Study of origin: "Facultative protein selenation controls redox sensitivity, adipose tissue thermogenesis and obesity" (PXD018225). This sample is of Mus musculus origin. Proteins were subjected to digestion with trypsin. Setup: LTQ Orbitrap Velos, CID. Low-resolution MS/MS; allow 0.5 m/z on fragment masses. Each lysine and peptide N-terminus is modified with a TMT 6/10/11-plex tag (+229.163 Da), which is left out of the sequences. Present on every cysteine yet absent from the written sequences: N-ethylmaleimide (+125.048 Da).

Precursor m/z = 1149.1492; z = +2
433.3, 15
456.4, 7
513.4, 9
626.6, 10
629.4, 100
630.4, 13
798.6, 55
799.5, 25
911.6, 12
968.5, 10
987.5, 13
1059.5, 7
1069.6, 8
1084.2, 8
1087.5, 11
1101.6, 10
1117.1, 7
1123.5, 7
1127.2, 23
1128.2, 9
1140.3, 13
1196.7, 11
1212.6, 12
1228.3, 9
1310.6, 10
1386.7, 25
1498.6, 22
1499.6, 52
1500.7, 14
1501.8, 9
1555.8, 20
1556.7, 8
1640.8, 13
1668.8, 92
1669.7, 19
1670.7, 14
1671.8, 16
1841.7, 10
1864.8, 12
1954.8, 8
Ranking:
1) ILGLGDLGCNGMGIPVGK - 0.99
Modified residues: only the fixed ones; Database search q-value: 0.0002; Taxon: Mus musculus; Observed mass: 2296.284 Da; Order not shown by the fragments: I1-L2, G5-D6, G11-M12, P15-V16, G17-K18
Fragment annotation:
| m/z | ion |
|---|---|
| 433.3 | y2 |
| 629.4 | y4 |
| 799.5 | y6 |
| 987.5 | y8 |
| 1101.6 | y9 |
| 1386.7 | y11 |
| 1499.6 | y12 |
| 1671.8 | y14 |
| 1841.7 | y16 |
| 456.4 | b2 |
| 513.4 | b3 |
| 626.6 | b4 |
| 798.6 | b6 |
| 911.6 | b7 |
| 968.5 | b8 |
| 1196.7 | b9 |
| 1310.6 | b10 |
| 1498.6 | b12 |
| 1555.8 | b13 |
| 1668.8 | b14 |
| 1864.8 | b16 |
| 1140.3 | p-H2O^2+ |
| 630.4 | y4 M+1 |
| 1500.7 | y12 M+1 |
| 1556.7 | b13 M+1 |
| 1669.7 | b14 M+1 |